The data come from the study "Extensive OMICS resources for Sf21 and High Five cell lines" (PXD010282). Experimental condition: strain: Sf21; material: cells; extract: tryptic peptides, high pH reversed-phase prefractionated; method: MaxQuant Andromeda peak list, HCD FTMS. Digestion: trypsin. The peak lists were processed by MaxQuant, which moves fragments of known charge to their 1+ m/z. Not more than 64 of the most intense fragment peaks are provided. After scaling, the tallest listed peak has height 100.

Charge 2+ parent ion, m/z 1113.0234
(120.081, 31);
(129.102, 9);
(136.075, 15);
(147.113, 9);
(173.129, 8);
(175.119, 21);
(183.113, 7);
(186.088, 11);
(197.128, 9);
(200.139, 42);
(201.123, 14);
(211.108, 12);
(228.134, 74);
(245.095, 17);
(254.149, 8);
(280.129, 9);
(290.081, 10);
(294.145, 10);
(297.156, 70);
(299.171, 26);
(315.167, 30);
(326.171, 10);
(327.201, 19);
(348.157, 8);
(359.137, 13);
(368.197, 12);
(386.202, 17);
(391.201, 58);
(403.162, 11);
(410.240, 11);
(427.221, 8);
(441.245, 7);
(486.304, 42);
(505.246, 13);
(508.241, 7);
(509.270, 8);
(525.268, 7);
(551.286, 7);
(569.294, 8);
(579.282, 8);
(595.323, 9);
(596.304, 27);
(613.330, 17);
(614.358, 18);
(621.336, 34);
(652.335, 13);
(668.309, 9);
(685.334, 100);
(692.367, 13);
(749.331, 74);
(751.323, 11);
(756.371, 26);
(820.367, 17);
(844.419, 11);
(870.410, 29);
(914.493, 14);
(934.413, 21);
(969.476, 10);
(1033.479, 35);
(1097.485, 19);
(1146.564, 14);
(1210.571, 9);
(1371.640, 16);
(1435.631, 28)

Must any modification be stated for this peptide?
Yes, list carbamidomethylation on C8, oxidation on M15 and oxidation on M18.

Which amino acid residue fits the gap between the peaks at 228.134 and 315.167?
The difference is 87.033, which corresponds to serine (S), residue mass 87.032.

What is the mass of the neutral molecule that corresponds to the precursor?
2224.032 Da, where the mass equals 2 times (m/z − 1.00728).

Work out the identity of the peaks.
147.113: y1, 294.145: y2, 391.201: y3, 505.246: y4, 749.331: y6, 820.367: y7, 934.413: y8, 1097.485: y9, 1210.571: y10, 228.134: b2, 315.167: b3, 613.330: b6, 129.102: y1-H2O, 327.201: y3-CH4SO, 441.245: y4-CH4SO, 685.334: y6-CH4SO, 756.371: y7-CH4SO, 870.410: y8-CH4SO, 1033.479: y9-CH4SO, 1146.564: y10-CH4SO, 1435.631: y12-CH4SO, 211.108: b2-NH3, 297.156: b3-H2O, 410.240: b4-H2O, 525.268: b5-NH3, 595.323: b6-H2O, 596.304: b6-NH3, 200.139: a2, 173.129: LS-CO internal, 183.113: LS-H2O internal, 186.088: NA internal, 201.123: LS internal, 245.095: PM[Oxidation] internal, 290.081: C[Carbamidomethyl]E internal, 299.171: LNA internal, 359.137: PM[Oxidation]N internal, 386.202: SLNA internal, 403.162: LC[Carbamidomethyl]E internal, 136.075: Y immonium

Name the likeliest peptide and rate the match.
NLSLNALC[Carbamidomethyl]ELYNAPM[Oxidation]NPM[Oxidation]K
Assignment confidence: secure, 99%

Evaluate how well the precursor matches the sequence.
The theoretical m/z is 1113.0236, which gives an error of -0.2 ppm.

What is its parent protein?
Egalitarian protein homolog (LOC118275159, A0A2H1W5M0, Spodoptera frugiperda), residues 517 to 535 (shared; other genes: 2).

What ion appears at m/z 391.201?
The m/z 391.201 peak is y3, meaning the last 3 residues (PMK), charge 1+.